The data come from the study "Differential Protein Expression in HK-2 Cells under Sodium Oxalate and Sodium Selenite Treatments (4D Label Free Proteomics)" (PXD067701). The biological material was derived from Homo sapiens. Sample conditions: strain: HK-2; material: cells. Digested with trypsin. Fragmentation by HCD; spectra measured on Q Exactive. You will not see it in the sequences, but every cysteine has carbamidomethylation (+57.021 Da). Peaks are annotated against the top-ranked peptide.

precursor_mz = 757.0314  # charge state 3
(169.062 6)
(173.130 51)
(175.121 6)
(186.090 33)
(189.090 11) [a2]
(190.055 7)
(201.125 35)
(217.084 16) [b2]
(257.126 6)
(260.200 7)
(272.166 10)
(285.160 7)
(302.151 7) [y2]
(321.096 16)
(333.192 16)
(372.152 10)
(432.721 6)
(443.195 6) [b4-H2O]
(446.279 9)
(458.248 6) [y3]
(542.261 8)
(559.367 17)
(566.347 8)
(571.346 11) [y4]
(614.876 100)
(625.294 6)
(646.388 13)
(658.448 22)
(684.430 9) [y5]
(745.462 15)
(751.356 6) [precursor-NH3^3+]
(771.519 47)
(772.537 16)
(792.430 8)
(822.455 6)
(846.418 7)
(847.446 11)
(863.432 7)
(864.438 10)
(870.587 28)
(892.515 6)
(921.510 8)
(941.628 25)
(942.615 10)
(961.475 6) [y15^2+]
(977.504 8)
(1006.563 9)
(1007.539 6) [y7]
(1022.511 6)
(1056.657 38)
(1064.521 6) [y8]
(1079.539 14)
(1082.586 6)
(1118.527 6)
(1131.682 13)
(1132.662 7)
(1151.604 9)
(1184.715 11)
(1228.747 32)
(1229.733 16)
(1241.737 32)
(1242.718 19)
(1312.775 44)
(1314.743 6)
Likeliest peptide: SEMIEYHDISGCYILRPW
Estimated probability: 75%
Alternatives: none close